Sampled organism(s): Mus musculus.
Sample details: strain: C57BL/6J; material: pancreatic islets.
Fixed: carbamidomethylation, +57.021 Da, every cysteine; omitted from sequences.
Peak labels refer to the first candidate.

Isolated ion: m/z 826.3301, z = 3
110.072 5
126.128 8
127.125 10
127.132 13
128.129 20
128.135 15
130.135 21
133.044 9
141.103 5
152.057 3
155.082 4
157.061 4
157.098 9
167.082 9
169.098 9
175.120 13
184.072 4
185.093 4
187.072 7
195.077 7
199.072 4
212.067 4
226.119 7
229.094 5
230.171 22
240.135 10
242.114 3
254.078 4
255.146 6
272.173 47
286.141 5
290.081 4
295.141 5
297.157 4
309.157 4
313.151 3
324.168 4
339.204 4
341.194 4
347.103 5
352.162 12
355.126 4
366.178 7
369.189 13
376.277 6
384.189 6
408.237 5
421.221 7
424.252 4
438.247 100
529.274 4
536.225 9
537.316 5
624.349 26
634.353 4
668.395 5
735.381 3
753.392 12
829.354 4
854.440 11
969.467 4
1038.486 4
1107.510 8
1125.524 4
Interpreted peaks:
imm(C(cam))	133.044
internal PA-CO	141.103
internal GP	155.082
b2	157.098
internal PA	169.098
y1	175.120
internal GE	187.072
internal GPA	226.119
internal NN	229.094
internal PAA	240.135
internal SGP	242.114
y2-NH3	255.146
y2	272.173
b3	286.141
internal EC	290.081
internal GPAA	297.157
internal SGPA	313.151
internal PAAV	339.204
y3-H3PO4	341.194
internal GEC	347.103
y4-H3PO4	438.247
y4	536.225
y5-H3PO4	537.316
y6-H3PO4	624.349
y7-H3PO4	753.392
b9	829.354
y8-H3PO4	854.440
y9-H3PO4	969.467
Suggested sequence: VGECSGPAAVNNSS[Phospho]DTESVPS[Phospho]PR
Confidence: 0.55
Also possible: VGECSGPAAVNNS[Phospho]SDTESVPS[Phospho]PR - 0.40
Neutral mass: 2475.968 Da